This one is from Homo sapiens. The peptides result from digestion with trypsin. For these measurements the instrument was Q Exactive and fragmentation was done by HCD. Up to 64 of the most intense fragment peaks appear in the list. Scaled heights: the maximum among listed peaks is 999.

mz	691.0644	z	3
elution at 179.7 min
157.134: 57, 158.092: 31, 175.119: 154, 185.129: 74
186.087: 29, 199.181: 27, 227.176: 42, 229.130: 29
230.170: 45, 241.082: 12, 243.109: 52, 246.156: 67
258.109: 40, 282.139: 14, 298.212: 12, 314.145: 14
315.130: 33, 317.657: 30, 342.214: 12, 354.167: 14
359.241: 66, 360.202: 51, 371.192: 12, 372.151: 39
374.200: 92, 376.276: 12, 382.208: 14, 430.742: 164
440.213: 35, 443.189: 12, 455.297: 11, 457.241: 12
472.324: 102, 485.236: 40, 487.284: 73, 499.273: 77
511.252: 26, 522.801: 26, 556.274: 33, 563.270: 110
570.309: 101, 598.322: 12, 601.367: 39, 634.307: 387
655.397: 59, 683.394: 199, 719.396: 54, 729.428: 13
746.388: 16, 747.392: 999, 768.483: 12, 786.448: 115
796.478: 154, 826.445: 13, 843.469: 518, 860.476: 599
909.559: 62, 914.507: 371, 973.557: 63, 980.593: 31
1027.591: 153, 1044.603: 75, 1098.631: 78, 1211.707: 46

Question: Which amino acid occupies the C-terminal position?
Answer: R = arginine.

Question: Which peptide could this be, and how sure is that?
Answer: [+229.1629]-M[+15.9949]ADAIILAIAGGQELLAR
Certainty: confident

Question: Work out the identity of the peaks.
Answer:
157.134,internal-AI-CO
158.092,y1-NH3
175.119,y1
185.129,internal-AI
186.087,internal-GQ
199.181,internal-II-CO
227.176,internal-II
229.130,y2-NH3
230.170,intact tag
243.109,internal-GGQ
246.156,y2
258.109,internal-QE
298.212,internal-AII
314.145,internal-AGGQ
315.130,internal-GQE
342.214,y3-NH3
359.241,y3
371.192,internal-QEL
372.151,internal-GGQE
455.297,y4-NH3
472.324,y4
499.273,b3-CH4SO
563.270,b3
570.309,b4-CH4SO
601.367,y5
634.307,b4
683.394,b5-CH4SO
719.396,a5
729.428,y6
747.392,b5
786.448,y7
796.478,b6-CH4SO
826.445,y8-NH3
843.469,y8
860.476,b6
909.559,b7-CH4SO
914.507,y9
973.557,b7
980.593,b8-CH4SO
1027.591,y10
1044.603,b8
1098.631,y11
1211.707,y12

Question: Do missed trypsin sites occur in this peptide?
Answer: No missed sites.

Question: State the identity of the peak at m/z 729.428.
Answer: The annotation at m/z 729.428 is y6, which stands for the last 6 residues (QELLAR), charge 1+.

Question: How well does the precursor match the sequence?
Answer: From the calculated m/z, 691.0643, an error of +0.2 ppm follows.

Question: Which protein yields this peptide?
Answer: Protein transport protein Sec31A (SEC31A, O94979), residues 595 to 612.